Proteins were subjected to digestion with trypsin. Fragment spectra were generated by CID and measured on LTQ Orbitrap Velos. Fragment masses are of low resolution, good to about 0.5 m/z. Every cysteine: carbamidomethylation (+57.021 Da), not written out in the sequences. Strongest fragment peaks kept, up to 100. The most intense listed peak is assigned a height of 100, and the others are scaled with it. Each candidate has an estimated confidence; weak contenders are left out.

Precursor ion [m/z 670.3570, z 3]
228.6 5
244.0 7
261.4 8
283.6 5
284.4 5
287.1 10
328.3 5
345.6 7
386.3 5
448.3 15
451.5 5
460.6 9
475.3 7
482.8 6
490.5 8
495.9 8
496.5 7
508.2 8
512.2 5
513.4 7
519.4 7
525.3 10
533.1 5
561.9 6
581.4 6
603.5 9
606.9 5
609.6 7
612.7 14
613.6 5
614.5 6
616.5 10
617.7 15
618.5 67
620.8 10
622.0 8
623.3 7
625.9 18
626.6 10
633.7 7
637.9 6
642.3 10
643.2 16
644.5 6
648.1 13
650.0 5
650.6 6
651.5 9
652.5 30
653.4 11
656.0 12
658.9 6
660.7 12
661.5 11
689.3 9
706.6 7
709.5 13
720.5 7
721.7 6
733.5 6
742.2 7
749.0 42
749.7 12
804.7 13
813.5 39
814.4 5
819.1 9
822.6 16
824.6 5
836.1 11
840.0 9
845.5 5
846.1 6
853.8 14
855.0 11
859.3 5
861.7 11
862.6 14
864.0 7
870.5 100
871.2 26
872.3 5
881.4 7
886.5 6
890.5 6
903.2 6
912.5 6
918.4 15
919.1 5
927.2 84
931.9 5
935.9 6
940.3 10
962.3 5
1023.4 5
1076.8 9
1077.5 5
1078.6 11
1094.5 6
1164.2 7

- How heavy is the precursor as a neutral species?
  A neutral mass of 2008.049 Da follows from (m/z − 1.00728) × 3.

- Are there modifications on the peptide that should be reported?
  None.

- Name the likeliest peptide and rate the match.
  GVINEFVQVQADHNLVAR 0.99

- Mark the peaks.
  870.5 → y15++
927.2 → y16++
618.5 → y16+++
749.0 → y13++
813.5 → y14++
625.9 → y11++
448.3 → y8++
709.5 → y6
513.4 → b5
561.9 → y10++
1023.4 → y9

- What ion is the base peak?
  That's y15++ at m/z 870.5, in other words the last 15 residues (NEFVQVQADHNLVAR), charge 2+.

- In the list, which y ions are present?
  y6, y8, y9, y10, y11, y13, y14, y15 and y16.

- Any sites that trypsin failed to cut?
  None.

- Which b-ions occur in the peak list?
  b5.